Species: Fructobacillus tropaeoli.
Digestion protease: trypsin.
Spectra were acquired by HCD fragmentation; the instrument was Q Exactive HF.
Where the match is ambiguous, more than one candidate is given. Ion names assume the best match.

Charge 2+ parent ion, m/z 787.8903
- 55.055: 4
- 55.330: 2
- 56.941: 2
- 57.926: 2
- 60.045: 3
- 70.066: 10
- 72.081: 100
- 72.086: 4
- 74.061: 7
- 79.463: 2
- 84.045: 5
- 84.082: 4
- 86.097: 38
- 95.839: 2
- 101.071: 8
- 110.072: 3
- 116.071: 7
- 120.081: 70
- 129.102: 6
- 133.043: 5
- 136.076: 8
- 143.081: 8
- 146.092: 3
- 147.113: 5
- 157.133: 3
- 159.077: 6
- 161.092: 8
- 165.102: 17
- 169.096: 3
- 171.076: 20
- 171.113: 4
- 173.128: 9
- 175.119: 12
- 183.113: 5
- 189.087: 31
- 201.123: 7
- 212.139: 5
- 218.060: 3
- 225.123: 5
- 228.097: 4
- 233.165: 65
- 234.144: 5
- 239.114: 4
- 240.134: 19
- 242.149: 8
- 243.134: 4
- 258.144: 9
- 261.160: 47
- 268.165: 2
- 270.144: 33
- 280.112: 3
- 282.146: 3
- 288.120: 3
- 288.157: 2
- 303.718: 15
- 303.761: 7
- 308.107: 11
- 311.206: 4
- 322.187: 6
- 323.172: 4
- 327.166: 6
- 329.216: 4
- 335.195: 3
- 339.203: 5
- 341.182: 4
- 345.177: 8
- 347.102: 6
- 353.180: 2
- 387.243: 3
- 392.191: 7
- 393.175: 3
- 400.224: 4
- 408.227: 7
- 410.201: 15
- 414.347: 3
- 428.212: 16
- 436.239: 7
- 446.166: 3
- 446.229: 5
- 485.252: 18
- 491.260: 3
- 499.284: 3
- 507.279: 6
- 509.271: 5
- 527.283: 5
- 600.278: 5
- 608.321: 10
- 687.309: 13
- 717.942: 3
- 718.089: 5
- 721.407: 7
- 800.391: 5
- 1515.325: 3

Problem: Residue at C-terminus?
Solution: Arginine, written R.

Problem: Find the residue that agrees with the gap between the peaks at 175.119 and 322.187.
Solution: Measured gap 147.068 versus residue mass 147.068: a match to phenylalanine (F).

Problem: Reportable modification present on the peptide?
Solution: None to report.

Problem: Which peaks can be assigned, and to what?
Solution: immonium V 72.08, immonium F 120.08, immonium L/I 86.10, b3-H2O 270.14, b2 189.09, b2-H2O 171.08, int(TVG-H2O) 240.13, y3 485.25, b5-H2O 428.21, y5 687.31, y1 175.12, int(TVG) 258.14, int(TV-CO) 173.13, immonium Y 136.08, a2 161.09, b4 345.18, immonium T 74.06, int(TV) 201.12, b4-H2O 327.17, y2 322.19, int(GT) 159.08, b5 446.23, y6 800.39, b6-H2O 527.28, int(TV-H2O) 183.11, int(EI-H2O) 225.12, immonium E-H2O 84.05, y4 600.28, int(EI) 243.13, a1 60.05, b3 288.16

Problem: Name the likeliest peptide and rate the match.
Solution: STVGTVTEISDYFR (99%)